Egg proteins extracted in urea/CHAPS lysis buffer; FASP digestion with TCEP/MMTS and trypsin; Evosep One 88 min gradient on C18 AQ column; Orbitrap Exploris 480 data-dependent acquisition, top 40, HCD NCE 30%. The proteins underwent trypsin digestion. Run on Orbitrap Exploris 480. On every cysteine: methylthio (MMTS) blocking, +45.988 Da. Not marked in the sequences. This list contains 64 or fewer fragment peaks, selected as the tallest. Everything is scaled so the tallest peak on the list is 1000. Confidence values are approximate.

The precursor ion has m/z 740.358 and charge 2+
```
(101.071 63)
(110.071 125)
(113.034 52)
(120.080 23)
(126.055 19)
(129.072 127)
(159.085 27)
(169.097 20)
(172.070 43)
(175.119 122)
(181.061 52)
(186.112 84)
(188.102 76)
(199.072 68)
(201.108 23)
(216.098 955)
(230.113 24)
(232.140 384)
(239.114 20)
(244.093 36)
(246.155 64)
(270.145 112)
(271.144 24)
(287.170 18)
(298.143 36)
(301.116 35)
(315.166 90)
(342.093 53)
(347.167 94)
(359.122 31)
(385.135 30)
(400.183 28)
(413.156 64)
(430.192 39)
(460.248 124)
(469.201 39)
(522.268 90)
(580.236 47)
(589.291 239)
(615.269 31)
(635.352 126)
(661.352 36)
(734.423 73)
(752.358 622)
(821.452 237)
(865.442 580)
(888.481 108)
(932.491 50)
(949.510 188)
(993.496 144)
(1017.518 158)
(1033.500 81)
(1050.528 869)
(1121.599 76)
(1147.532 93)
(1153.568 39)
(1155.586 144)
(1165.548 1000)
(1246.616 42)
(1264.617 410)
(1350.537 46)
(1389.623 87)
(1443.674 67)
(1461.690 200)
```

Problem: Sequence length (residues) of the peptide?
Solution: 13 amino acid residues.

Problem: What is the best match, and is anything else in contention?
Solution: QDDATQSVIFEAR (99%)

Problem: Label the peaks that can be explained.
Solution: 101.07 [a1], 120.08 [F immonium], 175.12 [y1], 216.10 [a2], 244.09 [b2], 246.16 [y2], 315.17 [internal QSV], 342.09 [b3-NH3], 359.12 [b3], 522.27 [y4], 635.35 [y5], 734.42 [y6], 821.45 [y7], 932.49 [y8-NH3], 949.51 [y8], 1121.60 [y10]